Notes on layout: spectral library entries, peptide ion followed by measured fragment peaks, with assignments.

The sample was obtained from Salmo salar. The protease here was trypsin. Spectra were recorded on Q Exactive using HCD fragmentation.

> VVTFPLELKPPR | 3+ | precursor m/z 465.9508
101.071:43
110.071:45
120.081:250 (immonium F)
129.102:157
130.086:30
131.082:39
136.075:83
159.091:69
171.134:35
171.149:1000 (a2)
173.128:47 (internal VT-CO)
175.119:169 (y1)
177.102:34
183.149:273 (internal PL-CO)
199.144:216 (b2)
201.123:32 (internal VT)
211.144:200 (internal PL)
221.128:547 (internal TF-CO)
243.133:35 (internal LE)
245.126:37 (internal FP)
249.123:106 (internal TF)
340.186:235 (internal PLE)
352.196:38 (y3-NH3)
361.221:74 (y6-H2O^2)
362.025:35
369.224:449 (y3)
425.275:30
426.768:101 (y7^2)
453.271:79 (internal PLEL)
475.295:878 (y8^2)
497.318:166 (y4)
543.815:36
548.830:138 (y9^2)
599.350:54 (y10^2)
604.340:37
610.401:203 (y5)
739.447:224 (y6)
852.529:81 (y7)
853.517:44
949.582:313 (y8)
Est. probability: 0.99